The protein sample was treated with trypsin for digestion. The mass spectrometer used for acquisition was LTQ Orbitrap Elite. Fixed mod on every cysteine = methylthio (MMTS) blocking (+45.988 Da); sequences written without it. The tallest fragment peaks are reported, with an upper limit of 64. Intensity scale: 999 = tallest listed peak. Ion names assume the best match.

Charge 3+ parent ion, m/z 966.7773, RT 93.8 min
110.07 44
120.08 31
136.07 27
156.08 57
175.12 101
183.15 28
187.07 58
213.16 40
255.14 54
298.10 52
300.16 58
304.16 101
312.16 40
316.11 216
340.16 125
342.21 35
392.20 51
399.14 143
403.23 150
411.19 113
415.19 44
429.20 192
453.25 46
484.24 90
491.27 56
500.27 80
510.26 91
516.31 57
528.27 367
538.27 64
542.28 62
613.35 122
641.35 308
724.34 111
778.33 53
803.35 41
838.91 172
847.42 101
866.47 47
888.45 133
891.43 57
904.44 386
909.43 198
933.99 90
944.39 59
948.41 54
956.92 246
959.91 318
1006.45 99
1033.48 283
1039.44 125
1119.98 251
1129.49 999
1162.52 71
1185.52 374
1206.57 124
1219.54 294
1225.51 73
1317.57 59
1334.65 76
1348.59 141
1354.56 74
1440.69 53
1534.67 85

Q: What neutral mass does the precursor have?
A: 2897.310 Da, calculated as (m/z − 1.00728) × 3.

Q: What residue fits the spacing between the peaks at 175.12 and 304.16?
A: With a residue mass of 129.04, glutamate (E) matches the gap of 129.04.

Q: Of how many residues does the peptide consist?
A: 28 residues.

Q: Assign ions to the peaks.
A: 175.12 -> y1, 304.16 -> y2, 403.23 -> y3, 516.31 -> y4, 847.42 -> y7, 904.44 -> y8, 1033.48 -> y9, 1162.52 -> y10, 1219.54 -> y11, 1348.59 -> y12, 1534.67 -> y14, 959.91 -> y18²⁺, 1129.49 -> y22²⁺, 187.07 -> b2, 316.11 -> b3, 429.20 -> b4, 528.27 -> b5, 641.35 -> b6, 866.47 -> b9, 298.10 -> b3-H2O, 411.19 -> b4-H2O, 510.26 -> b5-H2O, 500.27 -> a5, 213.16 -> internal-IV, 300.16 -> internal-GEI, 340.16 -> internal-PGAN

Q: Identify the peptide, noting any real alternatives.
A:
  EGEIVLPGANPSAEGEEGEEGSDEIVER	99%

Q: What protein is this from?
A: Large ribosomal subunit protein uL10 (HPBE_LOCUS182, A0A183F257), residues 369 to 396.

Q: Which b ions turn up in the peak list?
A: b2, b3, b4, b5, b6 and b9.

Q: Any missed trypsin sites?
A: No missed cleavages.

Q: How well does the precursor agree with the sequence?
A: The calculated value is m/z 966.7756, and the resulting error is +1.7 ppm.